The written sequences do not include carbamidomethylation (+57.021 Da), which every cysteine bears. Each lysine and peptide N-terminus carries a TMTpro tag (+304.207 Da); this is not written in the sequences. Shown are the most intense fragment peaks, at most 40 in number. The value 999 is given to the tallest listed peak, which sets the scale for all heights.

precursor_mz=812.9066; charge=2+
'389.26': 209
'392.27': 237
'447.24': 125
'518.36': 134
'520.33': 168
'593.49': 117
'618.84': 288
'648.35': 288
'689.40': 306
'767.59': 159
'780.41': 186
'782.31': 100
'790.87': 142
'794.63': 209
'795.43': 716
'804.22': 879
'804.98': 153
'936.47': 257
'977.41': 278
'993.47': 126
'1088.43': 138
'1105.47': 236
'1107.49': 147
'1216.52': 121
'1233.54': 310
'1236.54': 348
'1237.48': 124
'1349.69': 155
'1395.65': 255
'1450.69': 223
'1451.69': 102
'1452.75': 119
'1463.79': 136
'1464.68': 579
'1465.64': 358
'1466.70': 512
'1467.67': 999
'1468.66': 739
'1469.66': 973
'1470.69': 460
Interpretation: SQQCQGNELTR (prob. 0.99)
Molecular formula: C58[13C]7H110N20[15N]2O24S | Backbone bonds with an ion: 9 of 10 | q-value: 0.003 | Species: Homo sapiens | Residues whose order the peaks leave open: C4-Q5
Annotation: 804.22 (parent-H2O++) | 1236.54 (b8) | 1233.54 (y10) | 689.40 (y6) | 648.35 (b3) | 977.41 (y8) | 936.47 (b5) | 392.27 (b1) | 1105.47 (y9) | 1450.69 (b10) | 389.26 (y3) | 780.41 (a4) | 520.33 (b2) | 1349.69 (b9) | 1107.49 (b7) | 1088.43 (y9-NH3) | 518.36 (y4) | 993.47 (b6) | 1237.48 (b8 M+1) | 1216.52 (y10-NH3) | 1451.69 (b10 M+1)

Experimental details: The sample analysed here came from Homo sapiens. Conditions of this sample: strain: HEK293; material: streptavidin pulldown of cell lysate; extract: biotinylated proteins (BASU proximity labelling, streptavidin enrichment); mixed conditions: ZIKV sfRNA-BoxB or control RNA motif, Zika virus or mock infection. Cleaved with trypsin. Measured on Q Exactive HF (CID). Fragment tolerance: 0.5 m/z.